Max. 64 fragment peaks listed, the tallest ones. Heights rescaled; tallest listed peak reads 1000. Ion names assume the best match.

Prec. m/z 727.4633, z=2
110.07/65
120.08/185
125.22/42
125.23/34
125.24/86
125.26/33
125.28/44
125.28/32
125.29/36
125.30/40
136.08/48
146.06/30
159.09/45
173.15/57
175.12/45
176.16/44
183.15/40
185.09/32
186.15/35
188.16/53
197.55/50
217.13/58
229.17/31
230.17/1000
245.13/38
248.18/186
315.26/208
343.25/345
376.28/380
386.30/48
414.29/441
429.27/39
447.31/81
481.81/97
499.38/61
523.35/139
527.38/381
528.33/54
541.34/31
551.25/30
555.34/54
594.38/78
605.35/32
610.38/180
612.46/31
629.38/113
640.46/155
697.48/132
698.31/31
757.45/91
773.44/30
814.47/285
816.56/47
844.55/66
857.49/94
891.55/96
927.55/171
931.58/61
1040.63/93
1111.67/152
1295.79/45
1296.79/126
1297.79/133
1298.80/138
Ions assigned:
376.28: y1
523.35: y2
610.38: y3
757.45: y4
814.47: y5
927.55: y6
1040.63: y7
1111.67: y8
343.25: b1
414.29: b2
527.38: b3
640.46: b4
697.48: b5
844.55: b6
931.58: b7
315.26: a1
386.30: a2
499.38: a3
612.46: a4
816.56: a6
120.08: Imm-F
230.17: cleaved tag
Candidates, best first: {"[TMT6plex]-IALLGFSFK[TMT6plex]": "high"}
Formula: C66[13C]8H118N12[15N]2O15; Calculated mass: 1452.9110 Da; Precursor error: +0.7 ppm; Matched intensity: 65%; Protein's organism: Gadus morhua; Observed mass: 1452.912 Da; Residues the ladder does not order: none

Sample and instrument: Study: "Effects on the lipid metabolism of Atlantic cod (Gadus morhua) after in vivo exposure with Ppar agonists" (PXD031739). Organism(s): Gadus morhua. Sample conditions: material: liver. Proteolytic enzyme: trypsin. Instrument = Q Exactive; fragmentation = HCD.